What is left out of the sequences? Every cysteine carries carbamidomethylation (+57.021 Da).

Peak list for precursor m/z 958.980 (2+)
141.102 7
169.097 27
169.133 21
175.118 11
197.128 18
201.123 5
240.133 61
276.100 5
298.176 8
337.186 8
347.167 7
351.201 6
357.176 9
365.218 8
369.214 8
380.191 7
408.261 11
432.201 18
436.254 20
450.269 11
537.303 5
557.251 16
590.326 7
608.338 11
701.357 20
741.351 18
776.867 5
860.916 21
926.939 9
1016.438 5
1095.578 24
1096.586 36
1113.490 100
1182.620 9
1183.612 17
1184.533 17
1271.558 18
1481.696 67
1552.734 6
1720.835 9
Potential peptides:
#1 PVPAAPLSAPGPCAAQPCR | very strong, 99%
Mods: only the fixed ones; Calculated mass: 1915.9397 Da; Source protein: Delta and Notch-like epidermal growth factor-related receptor (DNER, Q8NFT8); Location: 36-54; Taxon: Homo sapiens
Peak assignments: 141.102 (internal PA-CO), 169.097 (internal PA), 169.133 (a2), 175.118 (y1), 197.128 (b2), 201.123 (internal LS), 240.133 (internal PAA), 298.176 (internal PLS), 337.186 (internal PAAP), 365.218 (b4), 369.214 (internal APLS), 408.261 (a5), 432.201 (y3), 436.254 (b5), 450.269 (internal PAAPL), 537.303 (internal PAAPLS), 557.251 (y10 2+), 741.351 (y14 2+), 776.867 (y15 2+), 860.916 (y17 2+), 1016.438 (y9), 1113.490 (y10), 1184.533 (y11), 1271.558 (y12), 1481.696 (y14), 1552.734 (y15), 1720.835 (y17)

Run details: Origin (species): Homo sapiens. Recorded for this sample: material: urine; clinical group: healthy; extract: protein fraction (ultrafiltration retentate, digested); fraction: fraction 3-5; method: LC-MS/MS, Q Exactive. Ions fragmented via HCD.